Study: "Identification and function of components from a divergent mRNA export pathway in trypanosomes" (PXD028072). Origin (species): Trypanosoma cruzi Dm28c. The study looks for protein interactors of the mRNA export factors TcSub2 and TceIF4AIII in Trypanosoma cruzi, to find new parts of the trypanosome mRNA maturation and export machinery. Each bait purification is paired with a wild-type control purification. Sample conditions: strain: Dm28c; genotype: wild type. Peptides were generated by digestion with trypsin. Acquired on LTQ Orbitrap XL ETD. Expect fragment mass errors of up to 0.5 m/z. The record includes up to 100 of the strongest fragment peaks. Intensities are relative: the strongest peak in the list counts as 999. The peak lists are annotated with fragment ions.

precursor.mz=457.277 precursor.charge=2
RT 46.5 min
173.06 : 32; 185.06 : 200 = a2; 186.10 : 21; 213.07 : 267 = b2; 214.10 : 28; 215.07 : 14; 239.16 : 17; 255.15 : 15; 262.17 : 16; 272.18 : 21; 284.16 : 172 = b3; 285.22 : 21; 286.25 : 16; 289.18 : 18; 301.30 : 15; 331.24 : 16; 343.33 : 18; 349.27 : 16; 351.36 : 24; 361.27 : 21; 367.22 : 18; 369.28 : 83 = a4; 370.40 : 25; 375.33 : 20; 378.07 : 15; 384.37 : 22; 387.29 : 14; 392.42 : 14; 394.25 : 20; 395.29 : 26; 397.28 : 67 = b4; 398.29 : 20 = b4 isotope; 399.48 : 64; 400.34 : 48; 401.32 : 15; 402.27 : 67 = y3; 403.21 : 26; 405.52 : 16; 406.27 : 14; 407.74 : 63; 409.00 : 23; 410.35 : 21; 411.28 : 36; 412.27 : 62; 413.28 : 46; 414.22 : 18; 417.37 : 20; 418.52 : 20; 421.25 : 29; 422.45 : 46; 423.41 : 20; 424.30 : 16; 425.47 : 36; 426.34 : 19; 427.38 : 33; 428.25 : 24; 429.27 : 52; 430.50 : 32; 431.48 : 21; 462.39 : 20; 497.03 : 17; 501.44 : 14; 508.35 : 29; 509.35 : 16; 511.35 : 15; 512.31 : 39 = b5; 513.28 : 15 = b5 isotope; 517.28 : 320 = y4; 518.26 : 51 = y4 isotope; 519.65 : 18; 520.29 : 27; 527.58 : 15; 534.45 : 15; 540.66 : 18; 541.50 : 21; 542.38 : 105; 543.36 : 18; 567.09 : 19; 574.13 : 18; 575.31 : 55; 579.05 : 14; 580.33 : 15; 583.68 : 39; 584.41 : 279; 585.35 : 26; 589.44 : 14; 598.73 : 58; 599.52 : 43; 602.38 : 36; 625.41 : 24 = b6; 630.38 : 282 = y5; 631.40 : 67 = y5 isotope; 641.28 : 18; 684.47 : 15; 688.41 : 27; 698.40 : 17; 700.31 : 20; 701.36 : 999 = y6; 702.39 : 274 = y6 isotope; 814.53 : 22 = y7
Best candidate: VLAIDLNR (0.99)
Formula: C40H72N12O12
Matched intensity: 55%
Bond coverage: 6 of 7
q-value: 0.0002
From protein: Branchpoint-bridging protein (TCDM_02938, V5B558)
Protein positions: 82-89
Species: Trypanosoma cruzi
Measured neutral mass: 912.539 Da
Residues whose order the peaks leave open: N7-R8